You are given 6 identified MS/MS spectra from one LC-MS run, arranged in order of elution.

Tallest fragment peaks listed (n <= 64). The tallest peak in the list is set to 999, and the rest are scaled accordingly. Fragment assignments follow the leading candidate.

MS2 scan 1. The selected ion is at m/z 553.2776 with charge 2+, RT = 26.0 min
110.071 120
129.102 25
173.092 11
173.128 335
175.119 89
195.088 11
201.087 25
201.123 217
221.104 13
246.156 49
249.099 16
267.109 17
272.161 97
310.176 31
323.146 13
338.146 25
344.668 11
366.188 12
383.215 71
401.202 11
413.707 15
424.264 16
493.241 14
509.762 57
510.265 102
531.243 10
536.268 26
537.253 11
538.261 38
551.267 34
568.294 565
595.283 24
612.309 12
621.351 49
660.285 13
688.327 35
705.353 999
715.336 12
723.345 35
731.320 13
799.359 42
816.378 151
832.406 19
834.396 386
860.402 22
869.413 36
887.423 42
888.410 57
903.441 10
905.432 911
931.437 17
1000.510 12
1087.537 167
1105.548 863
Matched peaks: 175.119 is y1 +R, 246.156 is y2 +A, 383.215 is y3 +H, 568.294 is y5 +GQ, 705.353 is y6 +H, 834.396 is y7 +E, 905.432 is y8 +A, 509.762 is y9^2+ +L, 201.123 is b2 +SL, 272.161 is b3 +A, 401.202 is b4 +E, 538.261 is b5 +H, 595.283 is b6 +G, 723.345 is b7 +Q, 860.402 is b8 +H, 931.437 is b9 +A, 366.188 is y3-17, 551.267 is y5-17, 688.327 is y6-17, 344.668 is y6-17^2+, 816.378 is y7-18, 887.423 is y8-18, 888.410 is y8-17, 1000.510 is y9-18, 173.128 is a2, 510.265 is a5, 832.406 is a8, 903.441 is a9, 1105.548 is precursor, 173.092 is int(AE-28), 195.088 is int(HG), 201.087 is int(AE), 249.099 is int(EH-18), 267.109 is int(EH), 323.146 is int(HGQ), 338.146 is int(AEH), 110.071 is imm(H)
Candidate: SLAEHGQHAR [near certain]
Molecular formula: C45H72N18O15

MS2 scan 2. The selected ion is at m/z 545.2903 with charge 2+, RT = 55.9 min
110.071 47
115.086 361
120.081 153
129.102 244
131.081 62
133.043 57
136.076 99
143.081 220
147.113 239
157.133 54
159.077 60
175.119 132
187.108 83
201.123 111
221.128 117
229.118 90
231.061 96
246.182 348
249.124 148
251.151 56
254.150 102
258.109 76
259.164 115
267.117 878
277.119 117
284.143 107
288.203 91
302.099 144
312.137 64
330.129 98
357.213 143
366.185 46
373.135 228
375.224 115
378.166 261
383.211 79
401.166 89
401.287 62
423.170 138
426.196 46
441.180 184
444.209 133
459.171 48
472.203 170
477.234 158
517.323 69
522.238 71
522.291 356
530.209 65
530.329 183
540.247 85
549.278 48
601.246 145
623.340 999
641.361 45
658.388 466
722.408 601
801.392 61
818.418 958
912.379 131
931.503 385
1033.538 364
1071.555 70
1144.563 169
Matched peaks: 175.119 is y1 +R, 288.203 is y2 +L, 401.287 is y3 +L, 530.329 is y4 +E, 658.388 is y5 +Q, 818.418 is y6 +C(cam), 931.503 is y7 +L, 159.077 is b2 +GT, 641.361 is y5-17, 801.392 is y6-17, 254.150 is b3-18, 131.081 is a2, 133.043 is imm(C(cam))
Candidate: GTLC(cam)QELLR [near certain]
Molecular formula: C45H80N14O15S

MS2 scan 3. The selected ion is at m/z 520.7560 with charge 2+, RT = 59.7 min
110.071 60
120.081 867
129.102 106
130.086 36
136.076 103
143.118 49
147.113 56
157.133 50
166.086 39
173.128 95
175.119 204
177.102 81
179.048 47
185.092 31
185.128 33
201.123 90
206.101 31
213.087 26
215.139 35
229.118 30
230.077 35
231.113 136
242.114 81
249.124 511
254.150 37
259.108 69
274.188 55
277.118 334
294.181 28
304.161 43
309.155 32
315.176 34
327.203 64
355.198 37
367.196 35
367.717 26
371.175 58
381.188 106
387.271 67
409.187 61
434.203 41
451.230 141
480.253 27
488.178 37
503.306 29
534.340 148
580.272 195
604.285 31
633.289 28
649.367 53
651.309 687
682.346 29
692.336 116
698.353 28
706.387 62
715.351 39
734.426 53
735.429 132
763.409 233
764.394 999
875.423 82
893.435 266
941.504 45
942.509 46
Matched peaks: 175.119 is y1 +R, 304.161 is y2 +E, 451.230 is y3 +F, 580.272 is y4 +E, 651.309 is y5 +A, 764.394 is y6 +I, 893.435 is y7 +E, 277.118 is b2 +FE, 434.203 is y3-17, 875.423 is y7-18, 259.108 is b2-18, 249.124 is a2, 157.133 is int(IA-28), 185.128 is int(IA), 120.081 is imm(F)
Candidate: FEIAEFER [near certain]
Molecular formula: C48H69N11O15

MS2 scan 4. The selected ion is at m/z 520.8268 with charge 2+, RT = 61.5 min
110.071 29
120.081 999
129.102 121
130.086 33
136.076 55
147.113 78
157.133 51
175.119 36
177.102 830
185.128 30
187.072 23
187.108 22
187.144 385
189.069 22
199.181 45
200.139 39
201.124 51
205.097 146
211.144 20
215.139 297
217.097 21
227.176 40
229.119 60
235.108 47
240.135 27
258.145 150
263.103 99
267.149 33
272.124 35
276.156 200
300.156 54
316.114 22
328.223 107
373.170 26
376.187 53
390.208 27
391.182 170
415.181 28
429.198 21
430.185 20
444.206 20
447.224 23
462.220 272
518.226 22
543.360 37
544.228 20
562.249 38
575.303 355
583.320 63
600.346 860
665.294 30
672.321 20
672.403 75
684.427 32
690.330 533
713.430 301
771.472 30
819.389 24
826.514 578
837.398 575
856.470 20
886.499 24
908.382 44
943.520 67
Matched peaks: 175.119 is y1 +R, 390.208 is y3 +TN, 600.346 is y5 +PL, 713.430 is y6 +L, 826.514 is y7 +I, 215.139 is b2 +TI, 328.223 is b3 +I, 583.320 is y5-17, 187.144 is a2
Candidate: TIILPLTNR [very likely]
Molecular formula: C47H85N13O13
Likely also present: GFFDIADEK, charge 2, m/z 521.25; its peaks: 147.113 is y1, 205.097 is b2, 276.156 is y2, 391.182 is y3, 462.220 is y4, 575.303 is y5, 690.330 is y6, 837.398 is y7

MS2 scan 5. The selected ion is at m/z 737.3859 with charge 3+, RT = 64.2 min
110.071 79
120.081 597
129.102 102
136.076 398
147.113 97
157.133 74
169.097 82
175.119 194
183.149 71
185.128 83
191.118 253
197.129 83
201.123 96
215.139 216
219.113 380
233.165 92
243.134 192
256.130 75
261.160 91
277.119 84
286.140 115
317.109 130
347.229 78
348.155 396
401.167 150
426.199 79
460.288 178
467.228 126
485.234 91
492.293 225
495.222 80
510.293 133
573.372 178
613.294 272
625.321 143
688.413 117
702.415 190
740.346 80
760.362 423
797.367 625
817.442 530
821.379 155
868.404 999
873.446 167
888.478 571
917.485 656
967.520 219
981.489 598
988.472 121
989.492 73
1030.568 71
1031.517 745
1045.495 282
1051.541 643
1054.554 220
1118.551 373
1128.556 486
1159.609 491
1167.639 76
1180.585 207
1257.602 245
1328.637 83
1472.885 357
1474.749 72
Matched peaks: 175.119 is y1 +R, 460.288 is y4 +TIA, 573.372 is y5 +I, 702.415 is y6 +E, 817.442 is y7 +D, 888.478 is y8 +A, 1051.541 is y9 +Y, 1180.585 is y10 +E, 185.128 is b2 +IA, 492.293 is b5 +HGL, 688.413 is b7 +PV, 917.485 is b10 +GGD, 1030.568 is b11 +L, 1159.609 is b12 +E, 157.133 is a2, 286.140 is int(GDL), 426.199 is int(PVGGD), 110.071 is imm(H), 136.076 is imm(Y)
Candidate: IAHGLPVGGDLEYADEITIAR [near certain]
Molecular formula: C98H156N26O32
Likely also present: FAEFLAGDDYSLK, charge 2, m/z 738.36; its peaks: 147.113 is y1, 219.113 is b2, 347.229 is y3, 348.155 is b3, 495.222 is b4, 510.293 is y4, 625.321 is y5, 740.346 is y6, 797.367 is y7, 868.404 is y8, 981.489 is y9, 1128.556 is y10, 1257.602 is y11, 1328.637 is y12

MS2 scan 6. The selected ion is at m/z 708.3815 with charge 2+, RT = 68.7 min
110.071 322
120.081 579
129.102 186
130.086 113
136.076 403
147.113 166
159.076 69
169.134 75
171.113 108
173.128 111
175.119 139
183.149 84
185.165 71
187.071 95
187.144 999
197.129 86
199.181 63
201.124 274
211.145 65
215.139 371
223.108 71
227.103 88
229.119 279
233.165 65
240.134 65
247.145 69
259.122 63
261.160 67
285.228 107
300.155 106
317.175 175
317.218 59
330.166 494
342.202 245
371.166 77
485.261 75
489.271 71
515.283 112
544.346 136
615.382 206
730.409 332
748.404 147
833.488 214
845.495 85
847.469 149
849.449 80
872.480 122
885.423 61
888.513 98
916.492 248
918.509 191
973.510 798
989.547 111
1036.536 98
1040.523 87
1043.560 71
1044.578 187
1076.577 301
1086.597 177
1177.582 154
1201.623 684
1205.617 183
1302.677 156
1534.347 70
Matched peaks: 175.119 is y1 +R, 748.404 is y6, 847.469 is y7 +V, 918.509 is y8 +A, 989.547 is y9 +A, 1076.577 is y10 +S, 1205.617 is y11 +E, 1302.677 is y12 +P, 211.145 is b2 +IP, 183.149 is a2
Candidate: IPESAAVLESMIR [very likely]
Molecular formula: C61H106N16O20S

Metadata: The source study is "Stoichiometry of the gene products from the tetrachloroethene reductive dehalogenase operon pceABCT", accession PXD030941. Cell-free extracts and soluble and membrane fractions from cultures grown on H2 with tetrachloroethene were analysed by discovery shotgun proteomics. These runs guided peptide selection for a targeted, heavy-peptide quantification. The peptides come from proteins digested with trypsin. Mass spectrometer used: Orbitrap Exploris 480.